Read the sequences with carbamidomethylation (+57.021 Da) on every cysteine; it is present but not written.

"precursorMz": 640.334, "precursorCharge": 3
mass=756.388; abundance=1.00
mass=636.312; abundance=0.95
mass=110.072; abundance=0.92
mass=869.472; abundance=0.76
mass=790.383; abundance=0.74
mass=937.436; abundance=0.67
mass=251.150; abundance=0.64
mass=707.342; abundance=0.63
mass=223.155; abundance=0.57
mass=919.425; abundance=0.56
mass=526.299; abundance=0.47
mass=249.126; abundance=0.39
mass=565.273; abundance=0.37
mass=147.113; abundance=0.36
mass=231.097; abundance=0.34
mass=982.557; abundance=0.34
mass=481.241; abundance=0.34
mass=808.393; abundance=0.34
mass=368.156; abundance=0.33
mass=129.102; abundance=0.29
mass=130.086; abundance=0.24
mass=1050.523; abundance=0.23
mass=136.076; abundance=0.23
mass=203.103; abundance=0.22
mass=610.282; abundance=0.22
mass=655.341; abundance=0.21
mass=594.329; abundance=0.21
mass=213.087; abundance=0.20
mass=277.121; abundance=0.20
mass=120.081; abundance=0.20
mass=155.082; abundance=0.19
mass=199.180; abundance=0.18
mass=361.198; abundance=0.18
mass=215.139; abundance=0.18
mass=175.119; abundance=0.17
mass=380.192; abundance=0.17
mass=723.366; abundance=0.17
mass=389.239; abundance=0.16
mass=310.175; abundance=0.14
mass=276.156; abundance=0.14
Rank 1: HIQEGAATELITEHLEK
Match probability: 0.99
Lower-ranked matches: none
Mods: none; Monoisotopic mass: 1917.9796 Da; Explained intensity: 84%; Precursor neutral mass: 1917.980 Da
Fragment ions:
mass=756.388; abundance=1.00; annotation=y(6)
mass=636.312; abundance=0.95; annotation=b(6)
mass=110.072; abundance=0.92; annotation=immonium H
mass=869.472; abundance=0.76; annotation=y(7)
mass=790.383; abundance=0.74; annotation=b(8)-H2O
mass=937.436; abundance=0.67; annotation=b(9)
mass=251.150; abundance=0.64; annotation=b(2)
mass=707.342; abundance=0.63; annotation=b(7)
mass=223.155; abundance=0.57; annotation=a(2)
mass=919.425; abundance=0.56; annotation=b(9)-H2O
mass=526.299; abundance=0.47; annotation=y(4)
mass=249.126; abundance=0.39; annotation=?
mass=565.273; abundance=0.37; annotation=b(5)
mass=147.113; abundance=0.36; annotation=y(1)
mass=231.097; abundance=0.34; annotation=int TE
mass=982.557; abundance=0.34; annotation=y(8)
mass=481.241; abundance=0.34; annotation=int ITEH
mass=808.393; abundance=0.34; annotation=b(8)
mass=368.156; abundance=0.33; annotation=int TEH
mass=129.102; abundance=0.29; annotation=y(1)-H2O
mass=130.086; abundance=0.24; annotation=y(1)-NH3
mass=1050.523; abundance=0.23; annotation=b(10)
mass=136.076; abundance=0.23; annotation=?
mass=203.103; abundance=0.22; annotation=int TE-CO
mass=610.282; abundance=0.22; annotation=?
mass=655.341; abundance=0.21; annotation=y(5)
mass=594.329; abundance=0.21; annotation=?
mass=213.087; abundance=0.20; annotation=int TE-H2O
mass=277.121; abundance=0.20; annotation=?
mass=120.081; abundance=0.20; annotation=?
mass=155.082; abundance=0.19; annotation=?
mass=199.180; abundance=0.18; annotation=?
mass=361.198; abundance=0.18; annotation=b(3)-H2O
mass=215.139; abundance=0.18; annotation=int IT
mass=175.119; abundance=0.17; annotation=?
mass=380.192; abundance=0.17; annotation=int EHL
mass=723.366; abundance=0.17; annotation=?
mass=389.239; abundance=0.16; annotation=y(3)
mass=310.175; abundance=0.14; annotation=?
mass=276.156; abundance=0.14; annotation=y(2)

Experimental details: Species listed for the study: Spodoptera frugiperda and Trichoplusia ni. Conditions of this sample: strain: Sf21; material: cells; extract: tryptic peptides, high pH reversed-phase prefractionated; method: MaxQuant Andromeda peak list, HCD FTMS. The sample was digested using trypsin. Processing: isotope clusters collapsed and converted to charge 1; other peaks left as measured.